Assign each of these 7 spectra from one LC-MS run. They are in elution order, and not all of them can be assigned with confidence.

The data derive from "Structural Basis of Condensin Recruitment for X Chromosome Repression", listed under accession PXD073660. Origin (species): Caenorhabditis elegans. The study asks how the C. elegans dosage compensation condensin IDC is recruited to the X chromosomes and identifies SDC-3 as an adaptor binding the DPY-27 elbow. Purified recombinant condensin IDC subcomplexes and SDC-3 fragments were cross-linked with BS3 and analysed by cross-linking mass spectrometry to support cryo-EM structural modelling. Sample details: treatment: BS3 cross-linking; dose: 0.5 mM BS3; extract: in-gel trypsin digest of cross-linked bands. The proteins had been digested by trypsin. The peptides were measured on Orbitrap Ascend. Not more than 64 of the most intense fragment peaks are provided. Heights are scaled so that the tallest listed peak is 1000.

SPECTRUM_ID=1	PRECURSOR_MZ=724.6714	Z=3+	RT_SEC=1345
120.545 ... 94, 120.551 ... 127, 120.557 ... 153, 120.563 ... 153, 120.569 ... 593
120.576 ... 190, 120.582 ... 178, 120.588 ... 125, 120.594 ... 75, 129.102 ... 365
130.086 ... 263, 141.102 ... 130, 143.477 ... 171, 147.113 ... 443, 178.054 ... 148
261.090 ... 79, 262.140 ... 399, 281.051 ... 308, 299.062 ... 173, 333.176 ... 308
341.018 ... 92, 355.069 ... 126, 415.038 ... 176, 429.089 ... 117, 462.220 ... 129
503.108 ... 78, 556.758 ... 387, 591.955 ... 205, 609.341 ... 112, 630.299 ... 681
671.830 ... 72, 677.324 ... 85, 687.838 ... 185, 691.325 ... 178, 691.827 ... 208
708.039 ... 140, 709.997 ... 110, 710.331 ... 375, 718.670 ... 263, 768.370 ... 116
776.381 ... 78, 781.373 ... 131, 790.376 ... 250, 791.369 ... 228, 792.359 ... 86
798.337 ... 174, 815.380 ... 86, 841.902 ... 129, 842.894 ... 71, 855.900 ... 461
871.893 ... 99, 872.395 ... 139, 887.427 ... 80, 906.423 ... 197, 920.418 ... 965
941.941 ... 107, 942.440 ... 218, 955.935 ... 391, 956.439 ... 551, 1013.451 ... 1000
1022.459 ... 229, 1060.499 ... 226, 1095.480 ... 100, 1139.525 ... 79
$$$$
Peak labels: none made
Shortlist: not identified
Measured neutral mass: 2170.992 Da

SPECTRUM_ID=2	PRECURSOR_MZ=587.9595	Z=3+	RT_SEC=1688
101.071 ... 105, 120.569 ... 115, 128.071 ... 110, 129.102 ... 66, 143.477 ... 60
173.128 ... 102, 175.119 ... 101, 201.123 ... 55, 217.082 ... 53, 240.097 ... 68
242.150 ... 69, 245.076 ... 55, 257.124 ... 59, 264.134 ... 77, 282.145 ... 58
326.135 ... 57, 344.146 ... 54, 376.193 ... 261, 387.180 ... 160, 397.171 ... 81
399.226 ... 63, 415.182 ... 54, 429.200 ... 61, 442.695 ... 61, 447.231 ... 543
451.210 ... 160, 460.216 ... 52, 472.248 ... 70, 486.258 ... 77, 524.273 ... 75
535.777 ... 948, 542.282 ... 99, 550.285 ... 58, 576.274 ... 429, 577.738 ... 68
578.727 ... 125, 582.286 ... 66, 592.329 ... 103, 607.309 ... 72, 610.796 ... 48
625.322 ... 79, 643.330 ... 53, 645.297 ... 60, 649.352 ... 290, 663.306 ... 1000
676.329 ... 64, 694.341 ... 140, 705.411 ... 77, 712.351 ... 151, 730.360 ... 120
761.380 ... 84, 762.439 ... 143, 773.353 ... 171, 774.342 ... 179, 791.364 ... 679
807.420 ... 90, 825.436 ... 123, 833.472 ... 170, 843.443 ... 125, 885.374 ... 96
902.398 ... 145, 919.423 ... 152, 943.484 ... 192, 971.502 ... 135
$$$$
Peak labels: 663.306 y6, 791.364 y7, 447.231 y4, 576.274 y5, 376.193 y3, 774.342 y7-NH3, 773.353 y7-H2O, 451.210 y8-H2O^2+, 387.180 y7-H2O^2+, 919.423 y8, 712.351 b6-H2O, 902.398 y8-NH3, 971.502 b8, 843.443 b7, 825.436 b7-H2O, 730.360 b6, 101.071 imm Q, 173.128 internal-SL-CO, 175.119 y1, 542.282 b4, 625.322 b5-H2O, 486.258 b8^2+, 524.273 b4-H2O, 242.150 internal-LQ, 582.286 parent-NH3^3+, 429.200 b3, 645.297 y6-H2O, 257.124 internal-QQ, 282.145 b2-H2O, 550.285 b9^2+, 201.123 internal-SL, 643.330 b5, 217.082 internal-SE, 460.216 y8^2+, 610.796 y11^2+
Shortlist:
1. [+42.0106]-EKELTSLQQSEASNR, probability 0.70
2. something unlisted, probability 0.30
Measured neutral mass: 1760.857 Da

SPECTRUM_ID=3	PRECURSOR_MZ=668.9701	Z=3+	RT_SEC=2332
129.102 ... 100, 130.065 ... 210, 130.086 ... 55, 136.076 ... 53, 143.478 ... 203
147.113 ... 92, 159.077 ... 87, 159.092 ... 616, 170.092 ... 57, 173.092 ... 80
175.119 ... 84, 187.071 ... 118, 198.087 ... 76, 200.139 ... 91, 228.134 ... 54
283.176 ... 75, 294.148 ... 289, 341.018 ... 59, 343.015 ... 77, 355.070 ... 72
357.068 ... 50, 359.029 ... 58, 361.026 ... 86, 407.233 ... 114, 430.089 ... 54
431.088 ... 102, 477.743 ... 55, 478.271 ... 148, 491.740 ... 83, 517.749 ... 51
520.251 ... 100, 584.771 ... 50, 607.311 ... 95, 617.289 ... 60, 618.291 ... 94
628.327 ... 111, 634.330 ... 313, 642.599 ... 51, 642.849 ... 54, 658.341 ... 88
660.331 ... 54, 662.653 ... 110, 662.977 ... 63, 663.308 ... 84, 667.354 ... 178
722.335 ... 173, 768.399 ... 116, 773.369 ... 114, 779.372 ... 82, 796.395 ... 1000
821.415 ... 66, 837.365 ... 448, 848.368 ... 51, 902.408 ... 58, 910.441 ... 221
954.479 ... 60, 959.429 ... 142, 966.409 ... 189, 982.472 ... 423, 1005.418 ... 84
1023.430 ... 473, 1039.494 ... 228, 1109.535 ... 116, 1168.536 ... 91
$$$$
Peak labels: 796.395 b7, 159.092 imm W, 1023.430 y9, 837.365 y7, 982.472 b8, 294.148 y2, 1039.494 b9, 966.409 y8, 667.354 b6, 722.335 y6, 478.271 y4, 959.429 y9-CH4SO, 187.071 internal-GE, 768.399 a7, 407.233 y3, 773.369 y7-CH4SO, 129.102 y1-H2O, 520.251 b9^2+, 607.311 y5, 147.113 y1, 1168.536 b10, 658.341 y6-CH4SO, 159.077 internal-GE-CO, 1005.418 y9-H2O, 491.740 b8^2+, 779.372 b7-NH3, 198.087 b2, 283.176 a3, 954.479 a8, 902.408 y8-CH4SO, 170.092 a2, 130.086 y1-NH3, 584.771 b10^2+
Shortlist:
1. [+26.0157]-NGIRAEEWGEDDEAIM[+15.9949]K, probability 0.75
2. something unlisted, probability 0.25
Measured neutral mass: 2003.888 Da

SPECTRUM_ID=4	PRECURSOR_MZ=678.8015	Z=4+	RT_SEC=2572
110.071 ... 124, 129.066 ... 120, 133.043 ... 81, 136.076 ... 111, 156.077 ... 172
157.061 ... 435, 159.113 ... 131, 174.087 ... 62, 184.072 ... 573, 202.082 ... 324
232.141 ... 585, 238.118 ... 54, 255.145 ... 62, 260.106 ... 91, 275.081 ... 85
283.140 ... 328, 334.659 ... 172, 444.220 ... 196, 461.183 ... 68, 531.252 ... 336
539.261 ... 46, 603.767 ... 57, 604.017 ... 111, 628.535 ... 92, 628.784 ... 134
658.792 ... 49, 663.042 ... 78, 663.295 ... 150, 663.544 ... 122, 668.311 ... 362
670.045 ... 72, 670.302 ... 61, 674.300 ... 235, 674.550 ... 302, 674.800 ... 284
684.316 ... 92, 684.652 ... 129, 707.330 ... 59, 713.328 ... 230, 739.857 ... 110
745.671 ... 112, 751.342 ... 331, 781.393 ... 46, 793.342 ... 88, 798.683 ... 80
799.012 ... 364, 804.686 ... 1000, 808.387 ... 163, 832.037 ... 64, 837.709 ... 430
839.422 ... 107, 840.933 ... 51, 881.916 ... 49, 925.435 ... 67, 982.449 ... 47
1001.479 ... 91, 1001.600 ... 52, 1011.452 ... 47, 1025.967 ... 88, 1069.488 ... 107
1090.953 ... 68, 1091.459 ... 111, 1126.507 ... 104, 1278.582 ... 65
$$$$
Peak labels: 804.686 y21^3+, 232.141 y2, 184.072 b2-H2O, 837.709 y22^3+, 668.311 y6, 531.252 y5, 751.342 y20^3+, 283.140 b3-H2O, 202.082 b2, 674.550 parent-NH3^4+, 674.800 parent-NH3^4+ M+1, 674.300 parent-H2O^4+, 713.328 y19^3+, 444.220 y4, 334.659 y6^2+, 808.387 y14^2+, 628.784 y22^4+ M+1, 684.652 y18^3+ M+1, 110.071 imm H, 136.076 imm Y, 604.017 y21^4+ M+1, 739.857 y13^2+, 1069.488 y19^2+, 1126.507 y20^2+, 684.316 y18^3+, 628.535 y22^4+, 1001.479 y9, 260.106 internal-VC[+57.0215], 1025.967 y18^2+, 275.081 internal-C[+57.0215]N, 133.043 imm C(cam), 461.183 b4, 925.435 y16^2+, 1278.582 y11, 174.087 y3^2+, 603.767 y21^4+, 881.916 y15^2+, 982.449 y17^2+, 781.393 y7, 539.261 y14^3+
Shortlist:
1. [+57.0215]-GSVC[+57.0215]NSSNSFHSLNYYGIHSPDGR, probability 0.70
2. something unlisted, probability 0.30
Measured neutral mass: 2711.177 Da

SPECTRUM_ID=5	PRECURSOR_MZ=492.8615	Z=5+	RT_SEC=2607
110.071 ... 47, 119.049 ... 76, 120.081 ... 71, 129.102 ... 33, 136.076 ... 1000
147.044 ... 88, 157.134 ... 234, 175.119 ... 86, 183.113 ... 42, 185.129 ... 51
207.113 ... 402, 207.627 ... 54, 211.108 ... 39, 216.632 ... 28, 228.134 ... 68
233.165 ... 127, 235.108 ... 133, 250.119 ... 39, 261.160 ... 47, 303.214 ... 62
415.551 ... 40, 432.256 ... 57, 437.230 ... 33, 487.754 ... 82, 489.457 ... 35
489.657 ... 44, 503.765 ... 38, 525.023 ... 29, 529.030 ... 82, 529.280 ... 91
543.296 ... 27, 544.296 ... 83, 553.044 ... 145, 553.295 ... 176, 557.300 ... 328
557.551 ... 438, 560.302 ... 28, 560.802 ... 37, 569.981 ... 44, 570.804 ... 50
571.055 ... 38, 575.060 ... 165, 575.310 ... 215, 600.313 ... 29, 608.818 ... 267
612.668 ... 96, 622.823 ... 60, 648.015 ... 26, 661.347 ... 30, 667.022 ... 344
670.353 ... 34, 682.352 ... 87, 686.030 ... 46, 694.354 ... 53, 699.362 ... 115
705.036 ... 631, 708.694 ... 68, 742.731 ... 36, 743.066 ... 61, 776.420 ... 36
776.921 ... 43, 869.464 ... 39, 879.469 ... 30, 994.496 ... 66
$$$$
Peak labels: 136.076 imm Y, 705.036 y16^3+, 207.113 a2, 667.022 y15^3+, 157.134 internal-AL-CO, 235.108 b2, 612.668 y14^3+, 175.119 y1, 120.081 imm F, 228.134 internal-LN, 994.496 y7, 303.214 y2, 743.066 y17^3+ M+1, 622.823 y9^2+, 432.256 y3, 207.627 y3-H2O^2+, 694.354 y5, 185.129 internal-AL, 110.071 imm H, 569.981 y13^3+, 489.657 parent-NH3^5+ M+1, 776.921 y12^2+ M+1, 415.551 y9^3+, 742.731 y17^3+, 776.420 y12^2+, 489.457 parent-NH3^5+, 670.353 y10-H2O^2+, 879.469 y6, 600.313 b10-NH3^2+, 216.632 y3^2+
Shortlist:
1. YALNYQRPPLHIDK[+57.0215]FDEKR, probability 0.70
2. something unlisted, probability 0.30
Measured neutral mass: 2459.271 Da

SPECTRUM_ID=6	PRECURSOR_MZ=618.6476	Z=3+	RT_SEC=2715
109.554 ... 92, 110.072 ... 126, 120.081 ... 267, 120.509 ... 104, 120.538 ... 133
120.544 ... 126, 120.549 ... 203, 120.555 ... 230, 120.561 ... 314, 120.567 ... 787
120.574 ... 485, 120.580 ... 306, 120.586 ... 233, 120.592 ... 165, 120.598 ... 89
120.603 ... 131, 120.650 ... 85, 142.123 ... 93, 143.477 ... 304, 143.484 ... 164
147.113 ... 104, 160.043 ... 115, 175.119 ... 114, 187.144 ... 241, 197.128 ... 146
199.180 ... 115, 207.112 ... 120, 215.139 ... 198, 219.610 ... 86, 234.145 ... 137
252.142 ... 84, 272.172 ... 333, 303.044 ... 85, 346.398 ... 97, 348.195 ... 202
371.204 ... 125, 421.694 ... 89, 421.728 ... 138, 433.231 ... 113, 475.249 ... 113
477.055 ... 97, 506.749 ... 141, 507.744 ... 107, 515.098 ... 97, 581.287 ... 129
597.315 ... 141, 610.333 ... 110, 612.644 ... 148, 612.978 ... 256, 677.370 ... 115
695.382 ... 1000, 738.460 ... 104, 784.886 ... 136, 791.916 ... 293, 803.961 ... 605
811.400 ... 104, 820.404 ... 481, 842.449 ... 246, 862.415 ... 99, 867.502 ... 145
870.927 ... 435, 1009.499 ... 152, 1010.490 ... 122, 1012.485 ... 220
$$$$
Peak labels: 695.382 y6, 820.404 y14^2+, 870.927 y15^2+, 120.081 imm F, 612.978 parent-NH3^3+, 842.449 y7, 187.144 a2, 1012.485 b9, 348.195 y6^2+, 215.139 b2, 612.644 parent-H2O^3+, 197.128 b2-H2O, 506.749 b9^2+, 597.315 parent-CH4SO^3+, 421.728 y7^2+, 234.145 y2, 784.886 y13^2+, 110.072 imm H, 371.204 y3, 677.370 y6-H2O, 433.231 b8^2+, 147.113 y1, 811.400 y14-H2O^2+, 862.415 y15-NH3^2+
Shortlist:
1. LTASHINQM[+15.9949]FPNIHSK, probability 0.99
Formula: C81H128N24O24S
Measured neutral mass: 1852.921 Da

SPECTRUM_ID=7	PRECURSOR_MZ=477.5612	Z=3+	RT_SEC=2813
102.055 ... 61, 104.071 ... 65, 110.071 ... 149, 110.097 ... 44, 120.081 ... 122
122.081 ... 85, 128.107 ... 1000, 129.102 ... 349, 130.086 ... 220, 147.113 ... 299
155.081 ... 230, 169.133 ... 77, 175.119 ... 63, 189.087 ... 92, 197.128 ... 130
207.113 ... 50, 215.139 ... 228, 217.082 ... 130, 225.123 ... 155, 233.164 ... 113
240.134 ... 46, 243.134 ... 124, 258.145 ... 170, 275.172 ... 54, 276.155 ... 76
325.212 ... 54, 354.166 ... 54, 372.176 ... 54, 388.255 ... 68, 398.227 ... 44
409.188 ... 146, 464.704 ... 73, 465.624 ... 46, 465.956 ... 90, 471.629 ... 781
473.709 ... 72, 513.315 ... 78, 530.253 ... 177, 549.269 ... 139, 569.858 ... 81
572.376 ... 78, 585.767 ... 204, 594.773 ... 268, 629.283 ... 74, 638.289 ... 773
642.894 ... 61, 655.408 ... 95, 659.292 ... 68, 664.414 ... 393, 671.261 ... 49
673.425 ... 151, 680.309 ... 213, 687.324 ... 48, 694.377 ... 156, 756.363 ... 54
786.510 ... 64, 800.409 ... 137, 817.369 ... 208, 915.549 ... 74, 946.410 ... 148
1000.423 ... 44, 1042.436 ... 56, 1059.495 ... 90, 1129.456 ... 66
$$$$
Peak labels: 128.107 a1, 638.289 y10^2+, 129.102 y1-H2O, 147.113 y1, 594.773 y9^2+, 215.139 a2, 130.086 y1-NH3, 680.309 y5, 817.369 y6, 585.767 y9-H2O^2+, 530.253 y8^2+, 258.145 y2-H2O, 225.123 b2-H2O, 110.071 imm H, 946.410 y7, 409.188 y6^2+, 549.269 y4, 217.082 internal-SE, 243.134 b2, 189.087 internal-SE-CO, 1059.495 y8, 276.155 y2, 629.283 y10-H2O^2+, 464.704 y7-H2O^2+, 473.709 y7^2+, 102.055 imm E, 1042.436 b8, 354.166 b3-H2O, 372.176 b3
Shortlist:
1. [+42.0106]-LSELEHMC[+57.0215]LEK, probability 0.85
2. something unlisted, probability 0.15
Formula: C60H99N15O21S2
Measured neutral mass: 1429.662 Da